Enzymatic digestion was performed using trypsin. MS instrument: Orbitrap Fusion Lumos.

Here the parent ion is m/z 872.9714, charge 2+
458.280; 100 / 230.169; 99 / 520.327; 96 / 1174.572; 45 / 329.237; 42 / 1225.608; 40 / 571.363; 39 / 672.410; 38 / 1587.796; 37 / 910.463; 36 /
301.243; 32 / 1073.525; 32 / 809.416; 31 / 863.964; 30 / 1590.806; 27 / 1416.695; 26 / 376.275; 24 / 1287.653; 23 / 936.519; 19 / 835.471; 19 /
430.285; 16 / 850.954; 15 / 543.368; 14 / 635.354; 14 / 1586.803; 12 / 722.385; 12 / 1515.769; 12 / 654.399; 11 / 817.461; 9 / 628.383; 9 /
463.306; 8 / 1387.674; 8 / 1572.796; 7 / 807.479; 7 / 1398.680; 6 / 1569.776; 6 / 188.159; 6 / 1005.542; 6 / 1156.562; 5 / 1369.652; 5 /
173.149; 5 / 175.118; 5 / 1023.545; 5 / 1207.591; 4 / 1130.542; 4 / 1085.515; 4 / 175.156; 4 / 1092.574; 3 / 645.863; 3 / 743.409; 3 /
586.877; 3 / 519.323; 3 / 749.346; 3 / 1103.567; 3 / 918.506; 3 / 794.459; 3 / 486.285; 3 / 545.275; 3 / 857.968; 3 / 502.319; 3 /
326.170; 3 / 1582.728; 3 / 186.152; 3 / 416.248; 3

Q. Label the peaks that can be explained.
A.
- y1 +K(+229.16), 376.275
- y2 +S, 463.306
- y3 +G, 520.327
- y4 +D, 635.354
- y5 +S, 722.385
- y6 +S, 809.416
- y7 +T, 910.463
- y8 +Y, 1073.525
- y9 +T, 1174.572
- y10 +I, 1287.653
- y11 +E, 1416.695
- b1 +(+229.16)-V, 329.237
- b2 +E, 458.280
- b3 +I, 571.363
- b4 +T, 672.410
- b5 +Y, 835.471
- b6 +T, 936.519
- b7 +S, 1023.545
- b9 +SD, 1225.608
- b11 +GS, 1369.652
- y3-H2O, 502.319
- y9-H2O, 1156.562
- y11-H2O, 1398.680
- b4-H2O, 654.399
- b5-H2O, 817.461
- b6-H2O, 918.506
- b7-H2O, 1005.542
- b8-H2O, 1092.574
- b9-H2O, 1207.591
- a1, 301.243
- a2, 430.285
- a3, 543.368
- a5, 807.479
- precursor-H2O^2, 863.964
- tag ion, 230.169

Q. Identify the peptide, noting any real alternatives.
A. (+229.16)-VEITYTSSDGSK(+229.16)
ID confidence: firm, 99%

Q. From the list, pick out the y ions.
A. y1, y2, y3, y4, y5, y6, y7, y8, y9, y10 and y11.

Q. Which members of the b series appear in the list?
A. b1, b2, b3, b4, b5, b6, b7, b9 and b11.

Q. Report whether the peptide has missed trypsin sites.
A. None were missed.